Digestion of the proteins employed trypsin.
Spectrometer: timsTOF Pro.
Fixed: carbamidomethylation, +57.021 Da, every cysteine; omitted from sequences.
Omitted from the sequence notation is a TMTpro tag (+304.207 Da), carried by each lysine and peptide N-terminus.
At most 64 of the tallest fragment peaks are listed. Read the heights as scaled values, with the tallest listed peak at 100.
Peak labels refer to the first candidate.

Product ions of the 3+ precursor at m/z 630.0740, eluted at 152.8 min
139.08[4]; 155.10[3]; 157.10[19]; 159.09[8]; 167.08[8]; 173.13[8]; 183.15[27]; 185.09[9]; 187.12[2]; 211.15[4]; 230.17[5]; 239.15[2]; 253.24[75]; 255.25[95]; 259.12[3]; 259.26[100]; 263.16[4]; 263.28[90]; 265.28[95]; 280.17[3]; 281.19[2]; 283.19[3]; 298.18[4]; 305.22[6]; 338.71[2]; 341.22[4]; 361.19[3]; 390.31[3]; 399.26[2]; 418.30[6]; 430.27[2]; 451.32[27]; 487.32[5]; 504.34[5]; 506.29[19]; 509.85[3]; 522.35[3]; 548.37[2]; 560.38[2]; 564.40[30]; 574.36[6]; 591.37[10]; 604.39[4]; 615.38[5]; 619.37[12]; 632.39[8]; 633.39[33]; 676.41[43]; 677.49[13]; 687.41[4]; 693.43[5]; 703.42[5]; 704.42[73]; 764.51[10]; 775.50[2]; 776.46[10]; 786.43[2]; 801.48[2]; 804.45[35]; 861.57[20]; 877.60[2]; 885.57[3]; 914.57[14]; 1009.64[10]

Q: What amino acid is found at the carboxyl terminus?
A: K = lysine.

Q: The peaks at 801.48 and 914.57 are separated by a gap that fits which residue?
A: The gap equals 113.09 and corresponds to leucine or isoleucine (L/I), which has a residue mass of 113.08.

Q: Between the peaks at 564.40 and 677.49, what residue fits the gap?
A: The distance between the peaks is 113.09, which fits the residue mass of leucine or isoleucine (L/I), 113.08.

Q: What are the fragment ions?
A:
mz,ion
451.32,y1 +K
564.40,y2 +L
677.49,y3 +L
764.51,y4 +S
861.57,y5 +P
418.30,b1 +L
633.39,b3 +SQ
704.42,b4 +A
801.48,b5 +P
914.57,b6 +L
487.32,b2-H2O
615.38,b3-H2O
687.41,b4-NH3
1009.64,b7-H2O
390.31,a1
280.17,internal LPS-H2O
298.18,internal LPS

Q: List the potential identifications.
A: LSQAPLLPSLLK [near certain, 99%]

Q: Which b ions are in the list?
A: b1, b3, b4, b5 and b6.

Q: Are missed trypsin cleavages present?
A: Zero.